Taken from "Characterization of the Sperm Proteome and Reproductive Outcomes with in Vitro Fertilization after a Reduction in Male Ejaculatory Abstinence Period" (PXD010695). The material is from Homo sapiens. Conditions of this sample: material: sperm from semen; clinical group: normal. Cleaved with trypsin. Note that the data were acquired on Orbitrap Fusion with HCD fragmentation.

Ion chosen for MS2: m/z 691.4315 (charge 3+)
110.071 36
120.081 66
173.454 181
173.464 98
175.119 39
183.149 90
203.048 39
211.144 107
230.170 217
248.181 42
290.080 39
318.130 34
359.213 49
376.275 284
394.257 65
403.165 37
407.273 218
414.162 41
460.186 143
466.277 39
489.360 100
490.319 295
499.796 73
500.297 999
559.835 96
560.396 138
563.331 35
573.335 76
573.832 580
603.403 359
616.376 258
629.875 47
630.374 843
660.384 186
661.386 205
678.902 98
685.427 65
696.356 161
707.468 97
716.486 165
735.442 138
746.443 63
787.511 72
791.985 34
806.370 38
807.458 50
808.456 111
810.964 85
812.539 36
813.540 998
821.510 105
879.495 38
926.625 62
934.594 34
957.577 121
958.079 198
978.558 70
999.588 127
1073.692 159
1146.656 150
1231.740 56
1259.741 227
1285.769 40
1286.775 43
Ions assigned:
- y1 +K(tmt), 376.28
- y2 +N, 490.32
- y3 +L, 603.40
- y4 +L, 716.49
- y5 +P, 813.54
- y5++, 407.27
- y6 +L, 926.63
- y7 +F, 1073.69
- y9 +PD, 1285.77
- b1 +(tmt)-E, 359.21
- b3 +K(tmt)A, 787.51
- b3++, 394.26
- b5 +PD, 999.59
- b5++, 500.30
- b6 +F, 1146.66
- b6++, 573.83
- b7 +L, 1259.74
- b7++, 630.37
- b8++ +P, 678.90
- b9++ +L, 735.44
- b10++ +L, 791.99
- a7, 1231.74
- prec-H2O+++, 685.43
- int. LP-CO, 183.15
- int. LP, 211.14
- immonium F, 120.08
- intact tag, 230.17
- y9 iso1, 1286.78
Proposed peptide: (tmt)-EK(tmt)APDFLPLLNK(tmt) (99%)
Modified residues: a TMT 6/10/11-plex tag on the N-terminus, a TMT 6/10/11-plex tag on K2 and a TMT 6/10/11-plex tag on K12
Chemical formula: C89[13C]12H165N18[15N]3O24
Cleavages seen: 9 of 11
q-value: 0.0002
Measured neutral mass: 2071.273 Da
Order not fixed by the main ion series: K2-A3, P4-D5